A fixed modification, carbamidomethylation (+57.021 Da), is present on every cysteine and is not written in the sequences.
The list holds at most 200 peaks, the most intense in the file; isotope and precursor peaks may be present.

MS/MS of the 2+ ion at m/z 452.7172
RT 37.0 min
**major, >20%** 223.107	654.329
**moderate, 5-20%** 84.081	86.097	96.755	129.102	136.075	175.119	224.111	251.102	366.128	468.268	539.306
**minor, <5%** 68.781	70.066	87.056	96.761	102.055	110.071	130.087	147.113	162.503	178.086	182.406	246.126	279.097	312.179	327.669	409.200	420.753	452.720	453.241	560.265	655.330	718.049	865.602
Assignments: 175.119: y1 | 312.179: y2 | 468.268: y4 | 539.306: y5 | 654.329: y6 | 327.669: y6(2+) | 409.200: y7(2+) | 251.102: b2 | 366.128: b3 | 223.107: a2 | 452.720: p(2+) | 279.097: int(YD) | 110.071: immonium H | 136.075: immonium Y | 224.111: a2 M+1 | 655.330: y6 M+1
Peptide call: SYDAGVHR
Confidence in the match: near certain, 99%
Formula: C38H57N13O13
Precursor mass error: -0.0 ppm
Explained intensity: 76%
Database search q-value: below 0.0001
From protein: Large ribosomal subunit protein uL18 (TRIADDRAFT_37180, B3RNF8)
Position in protein: 189-196
Neutral mass: 903.420 Da
Order taken from the database: G5-V6

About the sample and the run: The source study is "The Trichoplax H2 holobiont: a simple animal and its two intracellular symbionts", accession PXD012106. Source species: Trichoplax sp. H2. Recorded for this sample: material: whole animals. The proteins underwent trypsin digestion. Instrument used: Q Exactive. Fragmentation used: HCD.